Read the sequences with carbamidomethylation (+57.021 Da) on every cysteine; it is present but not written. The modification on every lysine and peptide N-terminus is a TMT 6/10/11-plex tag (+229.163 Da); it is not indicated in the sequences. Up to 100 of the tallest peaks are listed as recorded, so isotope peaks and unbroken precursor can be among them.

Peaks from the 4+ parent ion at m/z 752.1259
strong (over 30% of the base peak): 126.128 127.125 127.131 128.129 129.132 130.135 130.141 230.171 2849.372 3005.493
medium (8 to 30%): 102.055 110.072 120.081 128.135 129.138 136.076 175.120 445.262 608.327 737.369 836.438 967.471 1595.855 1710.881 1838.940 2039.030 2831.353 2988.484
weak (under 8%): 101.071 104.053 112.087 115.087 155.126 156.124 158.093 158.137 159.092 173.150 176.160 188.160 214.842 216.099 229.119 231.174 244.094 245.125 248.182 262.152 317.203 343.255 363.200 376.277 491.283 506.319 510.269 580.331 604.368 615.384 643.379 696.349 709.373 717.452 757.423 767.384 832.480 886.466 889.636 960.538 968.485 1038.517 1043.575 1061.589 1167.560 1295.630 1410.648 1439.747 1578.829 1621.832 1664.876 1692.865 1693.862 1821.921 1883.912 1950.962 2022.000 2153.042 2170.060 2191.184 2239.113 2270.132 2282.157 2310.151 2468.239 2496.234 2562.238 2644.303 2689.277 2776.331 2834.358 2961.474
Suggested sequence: SQYEVMAEQN(deam)RKDAEAWFTSR
Match confidence: confident, 98%
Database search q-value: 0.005
What each peak is:
mz,ion
175.120,y1
262.152,y2
363.200,y3
510.269,y4
696.349,y5
767.384,y6
1439.747,y10
1595.855,y11
1710.881,y12
1838.940,y13
2170.060,y16
2689.277,y20
317.203,b1
445.262,b2
608.327,b3
737.369,b4
836.438,b5
967.471,b6
1038.517,b7
1167.560,b8
1410.648,b10
2039.030,b13
2239.113,b15
2310.151,b16
2496.234,b17
158.093,y1-17
245.125,y2-17
1578.829,y11-17
1692.865,y12-18
1693.862,y12-17
1821.921,y13-17
1950.962,y14-17
2153.042,y16-17
2022.000,b13-17
580.331,a3
709.373,a4
2282.157,a16
2468.239,a17
3005.493,precursor
216.099,int(QN(deam)-28)
229.119,int(EV)
244.094,int(QN(deam))
101.071,imm. Q
102.055,imm. E
104.053,imm. M
112.087,imm. R-17
120.081,imm. F
136.076,imm. Y
159.092,imm. W
230.171,whole tag
126.128,reporter
127.125,reporter
127.131,reporter
128.129,reporter
128.135,reporter
129.132,reporter
129.138,reporter
130.135,reporter
130.141,reporter
231.174,whole tag+i

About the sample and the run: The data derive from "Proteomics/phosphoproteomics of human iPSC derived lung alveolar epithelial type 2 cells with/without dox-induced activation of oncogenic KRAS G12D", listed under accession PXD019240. Organism(s): Homo sapiens. Cleavage enzyme: trypsin. Spectra from Q Exactive HF-X. Where isotope peaks gave a fragment's charge, it was converted to its singly charged m/z.